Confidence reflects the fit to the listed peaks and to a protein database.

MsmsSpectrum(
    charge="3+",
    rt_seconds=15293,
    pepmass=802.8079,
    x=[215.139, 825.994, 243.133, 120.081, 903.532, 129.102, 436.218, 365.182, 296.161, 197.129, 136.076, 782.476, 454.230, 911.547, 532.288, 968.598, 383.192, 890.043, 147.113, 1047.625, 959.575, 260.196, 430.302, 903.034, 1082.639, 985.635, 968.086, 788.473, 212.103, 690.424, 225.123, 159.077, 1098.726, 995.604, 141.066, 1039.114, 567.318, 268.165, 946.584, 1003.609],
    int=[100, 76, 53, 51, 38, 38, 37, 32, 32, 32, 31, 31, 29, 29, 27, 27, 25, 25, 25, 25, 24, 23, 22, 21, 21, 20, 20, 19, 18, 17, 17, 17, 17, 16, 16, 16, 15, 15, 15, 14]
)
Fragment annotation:
147.11 → y1 +K
260.20 → y2 +L
430.30 → y4 +GL
985.64 → y9
1098.73 → y10 +L
690.42 → y13(2+) +SGH
782.48 → y15(2+) +AL
825.99 → y16(2+) +S
911.55 → y17(2+) +K(carb)
968.09 → y18(2+) +L
1003.61 → y19(2+) +A
1082.64 → y21(2+) +AS
243.13 → b2 +EL
129.10 → y1-18
968.60 → y9-17
903.03 → y17-17(2+)
959.58 → y18-17(2+)
225.12 → b2-18
296.16 → b3-18
383.19 → b4-18
454.23 → b5-18
567.32 → b6-18
215.14 → a2
141.07 → int AS-18
159.08 → int AS
903.53 → y17-17(2+) isotope
Putative peptide: ELASALK(carb)SALSGHLETVILGLLK
Certainty: 0.99
Alternatives: none
Modified residues: carbamylation on K7; Monoisotopic mass: 2405.3894 Da; Precursor error: +5.2 ppm; Matched intensity: 68%

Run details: Sample from Homo sapiens. The sample: material: cell line; strain: KURAMOCHI. The protein sample was treated with trypsin for digestion. For these spectra the fragmentation method was HCD.